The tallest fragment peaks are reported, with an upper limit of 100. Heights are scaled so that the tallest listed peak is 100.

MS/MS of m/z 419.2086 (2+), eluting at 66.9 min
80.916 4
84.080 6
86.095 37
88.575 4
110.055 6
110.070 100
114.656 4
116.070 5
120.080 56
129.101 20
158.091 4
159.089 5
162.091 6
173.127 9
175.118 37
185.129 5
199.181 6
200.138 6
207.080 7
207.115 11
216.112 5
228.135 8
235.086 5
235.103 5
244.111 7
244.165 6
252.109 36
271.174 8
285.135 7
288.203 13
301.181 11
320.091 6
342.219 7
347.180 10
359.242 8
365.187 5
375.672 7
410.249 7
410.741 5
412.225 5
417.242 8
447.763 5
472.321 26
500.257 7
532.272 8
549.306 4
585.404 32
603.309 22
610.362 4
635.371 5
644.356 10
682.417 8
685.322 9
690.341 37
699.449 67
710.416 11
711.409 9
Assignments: 175.118 y1 +R, 288.203 y2 +L, 417.242 y3 +E, 532.272 y4 +D, 603.309 y5 +A, 690.341 y6 +S, 235.103 b2 +FS, 158.091 y1-NH3, 271.174 y2-NH3, 207.115 a2, 86.095 imm. L/I, 120.080 imm. F
Peptide call: FSADELR [0.99]
Theoretical neutral mass: 836.4028 Da
Intensity explained: 31%
Cleavages seen: 6 of 6
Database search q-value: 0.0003
Measured neutral mass: 836.403 Da
Stretches of unproven order: none
Looks chimeric with: HNILALR (2+, m/z 418.76): 252.109 b2, 359.242 y3, 472.321 y4, 585.404 y5, 699.449 y6

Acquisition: Sample conditions: organism: Saccharomyces cerevisiae. Cleavage enzyme: trypsin. Peptide fragmentation: HCD.